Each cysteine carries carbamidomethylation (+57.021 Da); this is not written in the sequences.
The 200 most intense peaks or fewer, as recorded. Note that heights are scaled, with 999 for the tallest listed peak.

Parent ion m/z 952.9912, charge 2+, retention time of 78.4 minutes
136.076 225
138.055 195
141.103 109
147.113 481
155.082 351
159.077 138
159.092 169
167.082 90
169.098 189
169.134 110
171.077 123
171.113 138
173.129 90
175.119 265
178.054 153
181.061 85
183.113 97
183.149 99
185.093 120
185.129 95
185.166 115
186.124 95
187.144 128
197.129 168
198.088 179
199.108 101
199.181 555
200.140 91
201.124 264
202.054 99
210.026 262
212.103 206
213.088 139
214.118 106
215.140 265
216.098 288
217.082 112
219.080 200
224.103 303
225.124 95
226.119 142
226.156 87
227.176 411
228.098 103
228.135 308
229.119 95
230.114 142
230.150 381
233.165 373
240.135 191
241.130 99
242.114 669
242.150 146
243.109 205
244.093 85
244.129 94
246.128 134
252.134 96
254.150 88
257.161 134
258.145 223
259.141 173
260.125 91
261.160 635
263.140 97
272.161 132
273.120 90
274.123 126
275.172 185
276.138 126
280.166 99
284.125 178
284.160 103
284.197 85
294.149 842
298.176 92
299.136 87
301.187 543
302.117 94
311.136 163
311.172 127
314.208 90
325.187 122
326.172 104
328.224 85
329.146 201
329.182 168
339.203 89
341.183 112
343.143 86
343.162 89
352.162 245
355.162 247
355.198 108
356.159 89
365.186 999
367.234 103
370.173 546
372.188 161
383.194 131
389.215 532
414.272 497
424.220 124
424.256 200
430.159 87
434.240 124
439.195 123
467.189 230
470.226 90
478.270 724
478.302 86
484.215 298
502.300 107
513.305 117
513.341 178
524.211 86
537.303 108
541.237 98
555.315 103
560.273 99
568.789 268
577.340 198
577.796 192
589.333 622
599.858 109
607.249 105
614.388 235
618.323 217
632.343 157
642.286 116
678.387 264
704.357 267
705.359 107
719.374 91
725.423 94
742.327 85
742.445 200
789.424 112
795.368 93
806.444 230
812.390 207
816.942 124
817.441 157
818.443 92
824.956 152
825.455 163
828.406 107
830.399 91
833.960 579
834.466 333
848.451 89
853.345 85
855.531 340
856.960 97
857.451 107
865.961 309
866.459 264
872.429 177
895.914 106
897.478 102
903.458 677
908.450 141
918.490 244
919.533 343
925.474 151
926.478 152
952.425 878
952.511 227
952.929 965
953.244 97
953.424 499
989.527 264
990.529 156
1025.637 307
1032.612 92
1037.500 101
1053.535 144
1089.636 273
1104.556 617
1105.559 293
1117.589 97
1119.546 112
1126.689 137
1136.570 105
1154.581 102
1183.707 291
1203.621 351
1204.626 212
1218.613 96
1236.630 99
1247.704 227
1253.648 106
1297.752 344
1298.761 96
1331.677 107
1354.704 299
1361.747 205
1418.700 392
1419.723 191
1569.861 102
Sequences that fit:
  SSPGSQNGTGLLQTVIAM(+15.99)K (confidence 99%)
Theoretical neutral mass: 1903.9673 Da
Matched intensity: 35%
Bond coverage: 15 of 18
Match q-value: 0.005
Observed mass: 1903.968 Da
Assigned peaks:
147.113  y1
294.149  y2
365.186  y3
478.270  y4
577.340  y5
678.387  y6
806.444  y7
919.533  y8
1032.612  y9
1089.636  y10
1247.704  y12
1361.747  y13
817.441  y16(2+)
865.961  y17(2+)
329.146  b4
230.150  y2-CH4SO
276.138  y2-H2O
301.187  y3-CH4SO
414.272  y4-CH4SO
513.341  y5-CH4SO
614.388  y6-CH4SO
742.445  y7-CH4SO
789.424  y7-NH3
855.531  y8-CH4SO
1025.637  y10-CH4SO
1126.689  y11-CH4SO
1183.707  y12-CH4SO
1297.752  y13-CH4SO
1569.861  y16-CH4SO
833.960  y17-CH4SO(2+)
856.960  y17-H2O(2+)
857.451  y17-NH3(2+)
311.136  b4-H2O
244.129  a3
198.088  GTG-H2O internal
216.098  GTG internal
224.103  SPG-H2O internal
242.114  SPG internal
254.150  TGL-H2O internal
272.161  TGL internal
273.120  GSQ internal
284.197  GLL internal
311.172  QTV-H2O internal
314.208  TVI internal
329.182  QTV internal
370.173  PGSQ internal
484.215  PGSQN internal
541.237  PGSQNG internal
834.466  y17-CH4SO(2+) 13C
866.459  y17(2+) 13C
1298.761  y13-CH4SO 13C

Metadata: Conditions of this sample: organism: Montipora capitata; material: coral tissue and skeletal matrix. Cleaved with trypsin. Instrument and fragmentation method: Q Exactive, HCD.